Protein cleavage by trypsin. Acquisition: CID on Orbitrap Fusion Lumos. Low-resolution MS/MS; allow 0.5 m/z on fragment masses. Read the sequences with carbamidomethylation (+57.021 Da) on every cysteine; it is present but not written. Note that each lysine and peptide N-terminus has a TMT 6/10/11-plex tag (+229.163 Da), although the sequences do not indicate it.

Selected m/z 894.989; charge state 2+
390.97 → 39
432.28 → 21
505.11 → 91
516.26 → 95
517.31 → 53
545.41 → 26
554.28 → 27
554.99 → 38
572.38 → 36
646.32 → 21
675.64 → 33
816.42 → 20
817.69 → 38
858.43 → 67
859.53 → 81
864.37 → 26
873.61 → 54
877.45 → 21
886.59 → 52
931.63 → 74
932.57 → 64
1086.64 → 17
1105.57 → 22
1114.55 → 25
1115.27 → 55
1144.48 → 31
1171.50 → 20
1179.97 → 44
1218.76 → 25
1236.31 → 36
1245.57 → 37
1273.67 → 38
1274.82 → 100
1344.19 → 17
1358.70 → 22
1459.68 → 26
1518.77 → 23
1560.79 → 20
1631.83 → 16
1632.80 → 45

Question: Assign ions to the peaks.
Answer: 516.26 -> y4, 858.43 -> y7, 1086.64 -> y9, 572.38 -> y10^2, 432.28 -> b2, 545.41 -> b3, 646.32 -> b4, 816.42 -> b6, 931.63 -> b7, 1273.67 -> b10

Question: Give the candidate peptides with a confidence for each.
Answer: TTLTGLDVQDMLPR - confident